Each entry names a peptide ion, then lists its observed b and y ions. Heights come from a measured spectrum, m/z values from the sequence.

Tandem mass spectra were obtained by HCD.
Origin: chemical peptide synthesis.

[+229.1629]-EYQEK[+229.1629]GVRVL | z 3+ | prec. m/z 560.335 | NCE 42
mz 132.10 intensity 19 y1
mz 231.17 intensity 22 y2
mz 359.21 intensity 77 b1
mz 387.27 intensity 16 y3
mz 450.81 intensity 38 y6++
mz 486.34 intensity 8 y4
mz 515.33 intensity 7 y7++
mz 522.28 intensity 53 b2
mz 543.36 intensity 24 y5
mz 568.82 intensity 58 b5++
mz 579.36 intensity 10 y8++
mz 597.33 intensity 100 b6++
mz 646.87 intensity 52 b7++
mz 650.33 intensity 34 b3
mz 660.90 intensity 51 y9++
mz 779.38 intensity 26 b4
mz 900.62 intensity 4 y6
mz 1029.66 intensity 6 y7

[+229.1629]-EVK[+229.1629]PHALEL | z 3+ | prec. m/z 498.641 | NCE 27
mz 132.10 intensity 5 y1
mz 261.14 intensity 7 y2
mz 374.23 intensity 100 y3
mz 408.27 intensity 25 b3++
mz 445.27 intensity 4 y4
mz 456.80 intensity 7 b4++
mz 525.33 intensity 56 b5++
mz 560.85 intensity 60 b6++
mz 617.39 intensity 33 b7++
mz 679.38 intensity 2 y6
mz 681.91 intensity 16 b8++

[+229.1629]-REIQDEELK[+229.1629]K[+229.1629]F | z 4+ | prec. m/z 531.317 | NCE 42
mz 166.09 intensity 14 y1
mz 193.64 intensity 14 b1++
mz 258.16 intensity 19 b2++
mz 314.70 intensity 5 b3++
mz 378.73 intensity 15 b4++
mz 386.27 intensity 16 b1
mz 436.25 intensity 100 b5++
mz 440.80 intensity 16 y3++
mz 497.35 intensity 28 y4++
mz 500.77 intensity 20 b6++
mz 515.31 intensity 9 b2
mz 523.34 intensity 57 y2
mz 533.98 intensity 9 b9+++
mz 561.87 intensity 27 y5++
mz 565.29 intensity 43 b7++
mz 621.83 intensity 8 b8++
mz 626.39 intensity 36 y6++
mz 628.40 intensity 13 b3
mz 683.90 intensity 28 y7++
mz 747.93 intensity 10 y8++
mz 756.46 intensity 8 b4
mz 800.46 intensity 10 b9++
mz 869.00 intensity 6 y10++
mz 871.48 intensity 29 b5
mz 1000.53 intensity 9 b6
mz 1129.57 intensity 16 b7
mz 1242.65 intensity 8 b8

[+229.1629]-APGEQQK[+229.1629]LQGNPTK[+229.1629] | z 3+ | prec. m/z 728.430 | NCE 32
mz 287.69 intensity 1 y3++
mz 301.21 intensity 49 b1
mz 376.28 intensity 11 y1
mz 398.26 intensity 1 b2
mz 477.32 intensity 3 y2
mz 574.38 intensity 37 y3
mz 584.32 intensity 8 b4
mz 599.35 intensity 18 b7++
mz 655.90 intensity 19 b8++
mz 672.42 intensity 6 y8++
mz 688.42 intensity 6 y4
mz 712.38 intensity 3 b5
mz 719.92 intensity 23 b9++
mz 736.45 intensity 5 y9++
mz 745.44 intensity 20 y5
mz 748.44 intensity 8 b10++
mz 800.48 intensity 10 y10++
mz 805.46 intensity 35 b11++
mz 840.44 intensity 4 b6
mz 853.98 intensity 1 b12++
mz 865.00 intensity 6 y11++
mz 873.50 intensity 12 y6
mz 893.51 intensity 3 y12++
mz 904.51 intensity 6 b13++
mz 942.04 intensity 100 y13++
mz 986.58 intensity 8 y7

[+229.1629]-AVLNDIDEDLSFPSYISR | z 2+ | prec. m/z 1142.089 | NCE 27
mz 400.28 intensity 50 b2
mz 513.36 intensity 50 b3
mz 722.38 intensity 50 y6
mz 742.43 intensity 100 b5
mz 970.54 intensity 50 b7
mz 1069.57 intensity 100 y9
mz 1214.61 intensity 50 b9

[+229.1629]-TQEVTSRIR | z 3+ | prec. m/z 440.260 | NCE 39
mz 175.12 intensity 84 y1
mz 222.66 intensity 3 y3++
mz 266.17 intensity 7 y4++
mz 288.20 intensity 15 y2
mz 316.70 intensity 12 y5++
mz 331.22 intensity 23 b1
mz 366.23 intensity 48 y6++
mz 430.75 intensity 7 y7++
mz 459.28 intensity 68 b2
mz 494.78 intensity 17 y8++
mz 516.29 intensity 31 b7++
mz 531.34 intensity 11 y4
mz 572.83 intensity 10 b8++
mz 588.32 intensity 100 b3
mz 632.38 intensity 20 y5
mz 687.39 intensity 13 b4
mz 731.45 intensity 6 y6
mz 788.44 intensity 4 b5
mz 860.49 intensity 3 y7

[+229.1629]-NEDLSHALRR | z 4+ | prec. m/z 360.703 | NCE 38
mz 175.12 intensity 93 y1
mz 218.14 intensity 13 y5+++
mz 247.15 intensity 5 y6+++
mz 258.17 intensity 19 y4++
mz 323.19 intensity 4 y8+++
mz 326.70 intensity 49 y5++
mz 331.22 intensity 2 y2
mz 344.21 intensity 98 b1
mz 370.22 intensity 100 y6++
mz 426.76 intensity 28 y7++
mz 444.30 intensity 7 y3
mz 473.26 intensity 55 b2
mz 484.28 intensity 11 y8++
mz 515.34 intensity 12 y4
mz 588.28 intensity 71 b3
mz 701.37 intensity 2 b4

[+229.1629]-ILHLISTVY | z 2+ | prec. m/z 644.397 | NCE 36
mz 182.08 intensity 4 y1
mz 281.15 intensity 5 y2
mz 343.25 intensity 8 b1
mz 353.74 intensity 83 b4++
mz 410.29 intensity 27 b5++
mz 453.80 intensity 11 b6++
mz 456.34 intensity 31 b2
mz 504.33 intensity 3 b7++
mz 593.40 intensity 100 b3
mz 706.48 intensity 38 b4
mz 819.57 intensity 8 b5
mz 906.60 intensity 2 b6

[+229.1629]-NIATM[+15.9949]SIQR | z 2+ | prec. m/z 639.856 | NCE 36
mz 175.12 intensity 97 y1
mz 303.18 intensity 10 y2
mz 344.21 intensity 100 b1
mz 416.26 intensity 20 y3
mz 457.30 intensity 64 b2
mz 468.25 intensity 1 y8++
mz 503.29 intensity 22 y4
mz 528.33 intensity 67 b3
mz 629.38 intensity 54 b4
mz 751.38 intensity 3 y6
mz 776.42 intensity 12 b5
mz 822.41 intensity 10 y7
mz 863.45 intensity 20 b6
mz 935.50 intensity 4 y8
mz 976.53 intensity 6 b7
mz 1104.59 intensity 4 b8

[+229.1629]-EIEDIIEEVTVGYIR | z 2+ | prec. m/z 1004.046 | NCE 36
mz 175.12 intensity 24 y1
mz 359.21 intensity 54 b1
mz 472.30 intensity 20 b2
mz 508.29 intensity 15 y4
mz 601.34 intensity 25 b3
mz 708.40 intensity 15 y6
mz 716.37 intensity 100 b4
mz 807.47 intensity 21 y7
mz 829.45 intensity 43 b5
mz 936.51 intensity 23 y8
mz 942.53 intensity 29 b6
mz 1065.56 intensity 24 y9
mz 1071.58 intensity 23 b7
mz 1178.64 intensity 37 y10
mz 1200.62 intensity 24 b8
mz 1291.73 intensity 53 y11
mz 1299.69 intensity 17 b9
mz 1400.74 intensity 5 b10
mz 1406.75 intensity 24 y12
mz 1535.80 intensity 25 y13
mz 1648.88 intensity 25 y14